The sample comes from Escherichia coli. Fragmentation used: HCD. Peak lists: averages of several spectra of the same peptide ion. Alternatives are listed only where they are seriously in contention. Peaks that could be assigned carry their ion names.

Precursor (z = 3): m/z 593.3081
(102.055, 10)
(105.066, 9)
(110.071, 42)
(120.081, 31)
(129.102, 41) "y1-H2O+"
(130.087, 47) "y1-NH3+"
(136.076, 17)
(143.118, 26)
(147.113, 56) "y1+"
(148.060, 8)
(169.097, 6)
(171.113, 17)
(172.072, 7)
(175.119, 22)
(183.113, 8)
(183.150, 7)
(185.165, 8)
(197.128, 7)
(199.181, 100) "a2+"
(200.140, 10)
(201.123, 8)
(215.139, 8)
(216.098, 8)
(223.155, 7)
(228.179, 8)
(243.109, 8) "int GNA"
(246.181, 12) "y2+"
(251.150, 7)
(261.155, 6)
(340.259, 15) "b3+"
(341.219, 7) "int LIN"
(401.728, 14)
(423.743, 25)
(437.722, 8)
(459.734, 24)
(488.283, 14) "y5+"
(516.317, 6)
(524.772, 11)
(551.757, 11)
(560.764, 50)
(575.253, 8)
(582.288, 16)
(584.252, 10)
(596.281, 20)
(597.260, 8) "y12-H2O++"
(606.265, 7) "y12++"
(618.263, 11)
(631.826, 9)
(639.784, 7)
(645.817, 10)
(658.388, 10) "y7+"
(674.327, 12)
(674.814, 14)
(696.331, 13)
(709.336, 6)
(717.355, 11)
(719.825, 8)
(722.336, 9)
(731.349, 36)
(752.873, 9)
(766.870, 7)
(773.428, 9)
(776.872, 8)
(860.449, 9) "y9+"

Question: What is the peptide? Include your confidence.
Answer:
1. ILLINPTDSDAVGNAVK, carrying a potassium ion in place of a proton (+37.956 Da) at an undetermined site - 99%

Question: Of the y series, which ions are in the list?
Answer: y1, y2, y5, y7, y9 and y12.

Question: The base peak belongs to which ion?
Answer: That's a2+ at m/z 199.181, in other words the first 2 residues (IL), charge 1+, minus CO.

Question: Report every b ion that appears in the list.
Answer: b3.